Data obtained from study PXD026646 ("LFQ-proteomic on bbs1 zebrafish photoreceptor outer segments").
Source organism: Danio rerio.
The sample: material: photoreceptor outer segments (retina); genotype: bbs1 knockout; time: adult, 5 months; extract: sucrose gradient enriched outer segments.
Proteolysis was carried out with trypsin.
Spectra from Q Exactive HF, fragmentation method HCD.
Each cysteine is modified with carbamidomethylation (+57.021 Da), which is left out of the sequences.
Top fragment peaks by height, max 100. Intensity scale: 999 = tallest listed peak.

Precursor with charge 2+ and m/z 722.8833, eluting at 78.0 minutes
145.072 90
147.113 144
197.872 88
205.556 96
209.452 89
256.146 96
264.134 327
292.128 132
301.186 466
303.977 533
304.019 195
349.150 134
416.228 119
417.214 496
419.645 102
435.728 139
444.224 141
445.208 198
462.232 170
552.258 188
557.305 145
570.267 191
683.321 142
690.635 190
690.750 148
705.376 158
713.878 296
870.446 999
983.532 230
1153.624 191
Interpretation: QYGIIPWNATPGK
How sure: almost certain, 99%
Lower-ranked matches: none
Mods: none | Molecular formula: C68H101N17O18 | Theoretical neutral mass: 1443.7510 Da | Cleavages seen: 6 of 12 | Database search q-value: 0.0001 | From protein: Glycoprotein M6Bb isoform 1 (gpm6bb, A0AB13A7D1) | Residues: 186-198 | Order taken from the database: Q1-Y2, P6-T10, P11-G12
What each peak is: 147.113 (y1), 301.186 (y3), 870.446 (y8), 435.728 (y8++), 983.532 (y9), 1153.624 (y11), 292.128 (b2), 349.150 (b3), 462.232 (b4), 444.224 (b4-H2O), 445.208 (b4-NH3), 557.305 (b5-H2O), 264.134 (a2), 713.878 (parent-H2O++), 570.267 (int(PWNAT))